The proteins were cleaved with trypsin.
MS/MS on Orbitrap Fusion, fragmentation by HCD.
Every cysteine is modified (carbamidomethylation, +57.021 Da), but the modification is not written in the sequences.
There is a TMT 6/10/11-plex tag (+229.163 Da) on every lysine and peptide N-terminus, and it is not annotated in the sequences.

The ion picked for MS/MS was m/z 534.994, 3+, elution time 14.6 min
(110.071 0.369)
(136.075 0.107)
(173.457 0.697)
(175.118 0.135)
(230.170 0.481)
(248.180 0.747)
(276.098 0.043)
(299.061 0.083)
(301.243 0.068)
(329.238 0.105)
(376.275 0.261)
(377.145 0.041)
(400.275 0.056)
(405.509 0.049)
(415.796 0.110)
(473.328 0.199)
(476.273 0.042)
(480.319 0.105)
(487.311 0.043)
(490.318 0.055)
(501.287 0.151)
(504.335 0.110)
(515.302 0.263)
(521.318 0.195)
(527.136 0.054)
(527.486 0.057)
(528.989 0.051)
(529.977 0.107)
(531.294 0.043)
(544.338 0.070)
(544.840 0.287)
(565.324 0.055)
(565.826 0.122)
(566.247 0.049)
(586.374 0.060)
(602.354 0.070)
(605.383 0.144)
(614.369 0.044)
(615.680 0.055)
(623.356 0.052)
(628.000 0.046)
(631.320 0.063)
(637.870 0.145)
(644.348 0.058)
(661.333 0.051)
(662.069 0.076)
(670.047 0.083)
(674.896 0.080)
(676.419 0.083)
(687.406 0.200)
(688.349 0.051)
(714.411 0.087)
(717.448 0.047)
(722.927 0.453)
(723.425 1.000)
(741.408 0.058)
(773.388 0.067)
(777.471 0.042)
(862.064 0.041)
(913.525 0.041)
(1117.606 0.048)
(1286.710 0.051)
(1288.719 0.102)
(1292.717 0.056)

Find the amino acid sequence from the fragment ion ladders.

From precursor m/z 534.994 and charge 3+, the neutral mass comes to 1601.960 Da.

The b series is read from the N-terminus and starts from a proton (1.007):
b1 329.238: +328.231 = V with the terminal +229.16
b2 400.275: +71.037 = A
b3 515.302: +115.027 = D
b4 644.348: +129.046 = E
b5 773.388: +129.040 = E
Delta mass, final b ion to full peptide (MH+ minus water): 811.57 = an unassigned stretch

Combined: VADEE(811.57 Da). These steps give only the mass of each gap.

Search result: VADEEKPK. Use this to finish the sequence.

Gap 811.57 -> K(tmt)PK(tmt) (811.569)
Whole peptide: calculated 1601.960 Da, measured 1601.960.

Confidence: very high, 99%
Fragment matches: y(1) at 376.275, y(2) at 473.328, y(3)²⁺ at 415.796, y(4)²⁺ at 480.319, y(5)²⁺ at 544.840, y(6)²⁺ at 602.354, y(7)²⁺ at 637.870, b(1) at 329.238, b(2) at 400.275, b(3) at 515.302, b(4) at 644.348, b(5) at 773.388, b(6)²⁺ at 565.826, a(1) at 301.243, a(3) at 487.311, precursor-H2O³⁺ at 528.989, cleaved tag at 230.170